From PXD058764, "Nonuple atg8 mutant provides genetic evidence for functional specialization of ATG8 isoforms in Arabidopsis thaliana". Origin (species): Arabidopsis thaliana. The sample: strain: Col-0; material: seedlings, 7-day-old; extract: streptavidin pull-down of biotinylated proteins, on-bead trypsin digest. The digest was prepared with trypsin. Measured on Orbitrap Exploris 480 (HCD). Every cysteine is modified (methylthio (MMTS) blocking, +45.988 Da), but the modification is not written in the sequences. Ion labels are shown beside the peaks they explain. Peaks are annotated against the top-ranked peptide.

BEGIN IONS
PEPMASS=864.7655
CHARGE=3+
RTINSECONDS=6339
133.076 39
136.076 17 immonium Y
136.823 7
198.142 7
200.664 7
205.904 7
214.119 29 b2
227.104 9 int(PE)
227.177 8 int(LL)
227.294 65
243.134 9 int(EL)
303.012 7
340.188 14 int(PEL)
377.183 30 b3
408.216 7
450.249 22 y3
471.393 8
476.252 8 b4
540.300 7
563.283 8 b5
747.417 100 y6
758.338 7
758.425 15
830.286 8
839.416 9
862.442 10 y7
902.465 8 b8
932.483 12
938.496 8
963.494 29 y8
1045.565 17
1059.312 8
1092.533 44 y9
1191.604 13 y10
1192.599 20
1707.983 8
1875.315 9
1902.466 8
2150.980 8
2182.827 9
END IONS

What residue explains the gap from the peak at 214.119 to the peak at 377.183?
The distance between the peaks is 163.064, which fits the residue mass of tyrosine (Y), 163.063.

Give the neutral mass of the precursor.
M = (m/z − 1.00728) × 3 = 2591.275 Da.

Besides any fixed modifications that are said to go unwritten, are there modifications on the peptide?
No.

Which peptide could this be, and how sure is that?
VNYVSPELLEEQVETDPTVQFR
Conf.: 0.99

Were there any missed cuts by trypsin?
Zero.